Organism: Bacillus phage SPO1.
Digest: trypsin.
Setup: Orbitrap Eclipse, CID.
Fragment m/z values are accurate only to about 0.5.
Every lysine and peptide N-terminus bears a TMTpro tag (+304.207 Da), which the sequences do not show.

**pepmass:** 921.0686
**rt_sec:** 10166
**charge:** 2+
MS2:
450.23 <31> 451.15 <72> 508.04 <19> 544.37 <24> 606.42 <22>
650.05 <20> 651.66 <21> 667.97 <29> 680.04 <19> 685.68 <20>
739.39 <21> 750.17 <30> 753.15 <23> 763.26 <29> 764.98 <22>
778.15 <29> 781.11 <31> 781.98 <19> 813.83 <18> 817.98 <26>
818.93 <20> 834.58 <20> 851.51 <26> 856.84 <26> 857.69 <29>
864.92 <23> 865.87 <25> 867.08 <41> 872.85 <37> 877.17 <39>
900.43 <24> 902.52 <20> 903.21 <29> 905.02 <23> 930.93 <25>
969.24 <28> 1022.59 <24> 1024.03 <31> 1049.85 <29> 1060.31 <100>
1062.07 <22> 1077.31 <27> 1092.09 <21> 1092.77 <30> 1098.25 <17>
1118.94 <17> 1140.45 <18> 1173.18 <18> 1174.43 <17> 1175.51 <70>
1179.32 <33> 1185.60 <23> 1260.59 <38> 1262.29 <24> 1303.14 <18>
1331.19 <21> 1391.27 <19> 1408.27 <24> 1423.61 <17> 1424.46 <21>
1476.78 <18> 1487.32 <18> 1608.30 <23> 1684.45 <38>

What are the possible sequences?
LYSLPNVTVVK [strong, 85%]; or anything else [very weak, 15%]

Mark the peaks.
- 451.15: y_1
- 650.05: b_3-H2O
- 667.97: b_3
- 750.17: y_4
- 753.15: a_4
- 763.26: b_4-H2O
- 781.11: b_4
- 781.98: b_4 isotope
- 1060.31: y_7
- 1174.43: b_8-H2O
- 1260.59: y_9
- 1423.61: y_10

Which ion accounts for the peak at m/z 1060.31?
It is y_7 at m/z 1060.31: the last 7 residues (PNVTVVK), charge 1+.